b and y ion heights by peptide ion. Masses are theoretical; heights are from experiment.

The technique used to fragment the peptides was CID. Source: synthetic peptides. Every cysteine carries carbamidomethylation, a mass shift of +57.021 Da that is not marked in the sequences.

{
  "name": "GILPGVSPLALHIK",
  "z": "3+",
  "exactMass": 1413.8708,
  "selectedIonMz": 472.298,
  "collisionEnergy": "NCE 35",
  "mz": [171.113,284.197,517.821,566.348,622.890],
  "intensity": [9,23,2,46,100],
  "assignment": ["b2","b3","y10^2+","y11^2+","y12^2+"]
}

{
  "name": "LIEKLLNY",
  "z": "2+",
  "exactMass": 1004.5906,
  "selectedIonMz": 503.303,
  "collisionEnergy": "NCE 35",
  "mz": [182.081,227.175,242.660,296.124,356.218,390.219,409.208,412.766,446.761,484.313,522.292,597.397,650.387,710.481,779.430,824.524,892.514],
  "intensity": [11,28,2,19,5,2,3,7,6,2,2,4,9,29,100,21,3],
  "assignment": ["y1","b2","b4^2+","y2","b3","y6^2+","y3","b7^2+","y7^2+","b4","y4","b5","y5","b6","y6","b7","y7"]
}

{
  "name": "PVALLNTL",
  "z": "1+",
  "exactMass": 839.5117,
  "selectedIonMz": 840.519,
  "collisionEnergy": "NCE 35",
  "mz": [268.166,347.193,381.250,460.277,494.334,573.361,608.377,644.398,709.424],
  "intensity": [29,8,68,5,95,29,76,17,100],
  "assignment": ["b3","y3","b4","y4","b5","y5","b6","y6","b7"]
}

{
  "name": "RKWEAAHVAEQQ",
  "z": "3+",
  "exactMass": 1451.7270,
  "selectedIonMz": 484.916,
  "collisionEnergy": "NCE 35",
  "mz": [147.076,427.212,440.233,475.215,489.767,525.286,589.807,653.836],
  "intensity": [4,3,4,3,3,13,18,100],
  "assignment": ["y1","y8^2+","b7^2+","y4","b8^2+","b9^2+","b10^2+","b11^2+"]
}

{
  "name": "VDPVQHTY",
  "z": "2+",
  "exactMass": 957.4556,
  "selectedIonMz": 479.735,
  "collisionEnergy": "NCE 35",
  "mz": [182.081,215.103,283.129,372.687,389.198,411.224,420.188,430.201,539.282,548.246,744.367,777.389,859.394],
  "intensity": [2,11,1,100,5,1,2,4,1,3,30,1,1],
  "assignment": ["y1","b2","y2","y6^2+","b7^2+","b4","y3","y7^2+","b5","y4","y6","b7","y7"]
}

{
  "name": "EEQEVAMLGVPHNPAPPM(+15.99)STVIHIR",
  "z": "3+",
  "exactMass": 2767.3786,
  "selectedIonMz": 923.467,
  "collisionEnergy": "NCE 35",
  "mz": [425.262,486.768,516.194,535.295,538.346,583.821,615.262,619.340,637.414,667.866,686.299,717.838,724.888,738.462,793.417,801.883,817.340,825.494,841.943,850.409,891.478,898.935,930.424,976.530,987.445,1042.051,1069.582,1077.569,1086.514,1127.103,1166.635,1172.569,1183.566,1191.625,1237.672,1241.099,1255.654,1297.641,1320.625,1334.725,1434.668,1448.768,1585.827,1602.758],
  "intensity": [1,1,2,2,3,31,3,3,2,13,5,2,3,2,6,5,5,3,100,2,23,1,2,27,8,25,6,43,11,12,21,2,1,8,2,2,2,2,1,9,2,1,2,9],
  "assignment": ["y3","y8^2+","b4","y9^2+","y4","y10^2+","b5","y11^2+","y5","y12^2+","b6","b13^2+","y13^2+","y6","y14^2+","b15^2+","b7","y7","y15^2+","b16^2+","y16^2+","b17^2+","b8","y18^2+","b9","y19^2+","y9","y20^2+","b10","y21^2+","y10","b22^2+","b11","y22^2+","y11","b23^2+","y23^2+","b24^2+","b12","y12","b13","y13","y14","b15"]
}

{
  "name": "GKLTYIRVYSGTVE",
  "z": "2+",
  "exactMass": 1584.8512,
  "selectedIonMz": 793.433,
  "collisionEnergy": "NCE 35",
  "mz": [247.129,299.208,348.177,400.255,405.198,492.230,512.277,547.821,563.319,591.338,593.809,619.848,644.333,655.293,670.372,676.403,700.875,719.906,754.362,764.922,832.504,910.463,931.572,1023.547,1094.636,1181.668,1186.610,1238.689,1287.658,1339.737,1400.742,1438.805],
  "intensity": [4,5,2,3,3,7,2,3,11,5,2,7,3,11,54,16,7,100,6,4,12,22,19,26,44,15,18,6,22,9,15,2],
  "assignment": ["y2","b3","y3","b4","y4","y5","y9^2+","b9^2+","b5","b10^2+","y10^2+","b11^2+","y11^2+","y6","b12^2+","b6","y12^2+","b13^2+","y7","y13^2+","b7","y8","b8","y9","b9","b10","y10","b11","y11","b12","y12","b13"]
}

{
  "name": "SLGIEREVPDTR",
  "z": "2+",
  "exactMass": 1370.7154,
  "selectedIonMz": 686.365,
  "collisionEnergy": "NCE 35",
  "mz": [258.145,276.167,436.733,488.246,587.315,656.373,785.415,884.484,1096.563,1197.611],
  "intensity": [2,56,1,2,3,3,3,4,100,1],
  "assignment": ["b3","y2","y7^2+","y4","y5","b6","b7","b8","b10","b11"]
}

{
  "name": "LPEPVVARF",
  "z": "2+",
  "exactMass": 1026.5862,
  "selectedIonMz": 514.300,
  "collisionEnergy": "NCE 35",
  "mz": [211.144,296.184,322.187,340.187,344.711,393.224,409.232,431.761,457.758,492.293,536.308,591.361,635.376,688.414,817.457,914.509],
  "intensity": [11,3,10,28,14,20,2,7,88,11,1,5,3,100,25,4],
  "assignment": ["b2","y5^2+","y2","b3","y6^2+","y3","y7^2+","b8^2+","y8^2+","y4","b5","y5","b6","y6","y7","y8"]
}

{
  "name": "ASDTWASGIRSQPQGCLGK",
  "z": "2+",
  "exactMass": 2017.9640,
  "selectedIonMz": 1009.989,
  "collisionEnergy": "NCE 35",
  "mz": [317.218,375.151,477.249,487.740,523.257,534.270,561.230,565.790,630.802,632.267,650.843,662.329,679.328,694.359,719.299,729.878,743.358,759.382,771.868,822.917,851.884,873.441,887.440,889.405,908.426,930.955,936.937,974.472,1045.506,1130.573,1132.538,1243.658,1260.597,1300.679,1357.650,1387.711,1458.748,1485.708,1542.729,1644.828,1702.760,1815.844,1872.866],
  "intensity": [4,2,5,1,1,15,7,2,2,7,3,3,2,8,4,14,2,81,4,15,11,88,5,4,4,13,10,18,12,34,13,10,100,25,3,37,21,29,15,4,12,9,3],
  "assignment": ["y3","b4","y4","y9^2+","b10^2+","y5","b5","y10^2+","b12^2+","b6","y12^2+","y6","b13^2+","y13^2+","b7","y14^2+","b14^2+","y7","b15^2+","y15^2+","b16^2+","y16^2+","y8","b9","b17^2+","y17^2+","b18^2+","y9","b10","y10","b11","y11","b12","y12","b13","y13","y14","b14","b15","y15","b16","b17","b18"]
}

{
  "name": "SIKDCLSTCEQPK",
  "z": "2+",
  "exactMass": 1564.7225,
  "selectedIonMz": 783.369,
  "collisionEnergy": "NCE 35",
  "mz": [244.166,329.218,372.224,381.676,444.245,453.223,481.734,501.267,561.750,604.276,619.263,661.297,683.310,717.360,739.853,762.345,804.392,849.377,905.440,962.461,1065.470,1122.492,1194.513,1237.519,1322.572,1365.614],
  "intensity": [13,2,3,1,14,2,2,6,1,10,2,18,100,19,23,28,5,58,5,20,4,40,11,59,26,7],
  "assignment": ["y2","b3","y3","y6^2+","b4","b8^2+","y8^2+","y4","y9^2+","b5","y10^2+","y5","y11^2+","b6","y12^2+","y6","b7","y7","b8","y8","b9","y9","b10","y10","b11","y11"]
}

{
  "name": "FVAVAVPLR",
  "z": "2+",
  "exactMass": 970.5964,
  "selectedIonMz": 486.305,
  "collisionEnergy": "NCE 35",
  "mz": [175.119,247.144,318.181,363.237,385.256,417.250,555.361,587.355,654.430,725.467],
  "intensity": [4,37,24,5,30,41,83,23,26,100],
  "assignment": ["y1","b2","b3","y7^2+","y3","b4","y5","b6","y6","y7"]
}

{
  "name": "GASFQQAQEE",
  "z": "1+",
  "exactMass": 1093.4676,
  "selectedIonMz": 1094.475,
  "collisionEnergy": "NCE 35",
  "mz": [491.225,604.257,619.283,690.321,732.316,818.379,879.384,947.422,966.416],
  "intensity": [4,12,14,31,12,39,7,100,13],
  "assignment": ["b5","y5","b6","b7","y6","b8","y7","b9","y8"]
}